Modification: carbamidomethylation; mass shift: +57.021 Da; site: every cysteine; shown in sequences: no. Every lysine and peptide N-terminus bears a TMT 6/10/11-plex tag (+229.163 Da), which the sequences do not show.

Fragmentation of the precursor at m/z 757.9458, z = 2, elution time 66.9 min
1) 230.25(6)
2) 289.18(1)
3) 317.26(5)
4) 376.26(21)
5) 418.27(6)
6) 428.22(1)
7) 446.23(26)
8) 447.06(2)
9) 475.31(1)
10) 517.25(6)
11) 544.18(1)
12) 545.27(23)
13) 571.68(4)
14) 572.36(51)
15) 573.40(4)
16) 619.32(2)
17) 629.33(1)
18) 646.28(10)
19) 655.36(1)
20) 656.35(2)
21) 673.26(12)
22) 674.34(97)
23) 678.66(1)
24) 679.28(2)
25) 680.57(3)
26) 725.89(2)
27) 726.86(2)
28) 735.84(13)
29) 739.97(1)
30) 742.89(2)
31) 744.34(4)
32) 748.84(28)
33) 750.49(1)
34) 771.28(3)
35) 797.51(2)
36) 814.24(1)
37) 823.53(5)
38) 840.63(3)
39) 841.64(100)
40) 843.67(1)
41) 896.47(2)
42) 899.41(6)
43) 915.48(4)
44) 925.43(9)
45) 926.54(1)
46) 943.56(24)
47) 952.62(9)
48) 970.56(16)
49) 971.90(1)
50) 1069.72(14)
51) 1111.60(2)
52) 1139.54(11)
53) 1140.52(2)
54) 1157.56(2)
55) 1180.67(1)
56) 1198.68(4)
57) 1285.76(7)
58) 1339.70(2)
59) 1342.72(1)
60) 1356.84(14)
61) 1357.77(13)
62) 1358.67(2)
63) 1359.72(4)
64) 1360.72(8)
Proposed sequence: SEVEPATPVK (confidence 0.99)
Molecular formula: C62[13C]8H117N13[15N]2O21 | Taxon: Paratrimastix pyriformis | Measured neutral mass: 1513.877 Da
Ions assigned: 841.64 is y6 | 674.34 is b4 | 572.36 is y3 | 748.84 is parent-H2O++ | 446.23 is b2 | 943.56 is b7 | 545.27 is b3 | 376.26 is y1 | 970.56 is y7 | 1069.72 is y8 | 673.26 is y4 | 1139.54 is b9 | 646.28 is a4 | 925.43 is b7-H2O | 952.62 is y7-H2O | 418.27 is a2 | 517.25 is a3 | 317.26 is b1 | 823.53 is y6-H2O | 1198.68 is y9 | 744.34 is y5 | 573.40 is y3 13C | 915.48 is a7 | 771.28 is b5 | 1140.52 is b9 13C | 447.06 is b2 13C | 475.31 is y2 | 926.54 is b7-H2O 13C

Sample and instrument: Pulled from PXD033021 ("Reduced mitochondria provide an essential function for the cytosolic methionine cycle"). Sample from Paratrimastix pyriformis. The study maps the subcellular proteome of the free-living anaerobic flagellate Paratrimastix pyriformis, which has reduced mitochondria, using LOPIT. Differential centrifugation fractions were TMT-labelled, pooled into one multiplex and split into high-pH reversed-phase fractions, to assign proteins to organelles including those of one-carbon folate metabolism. The sample: material: cells; tmt channels: differential centrifugation subcellular fractions (LOPIT). Digested with trypsin. The spectra come from Orbitrap Fusion, and fragmentation was by CID. Fragment tolerance: 0.5 m/z.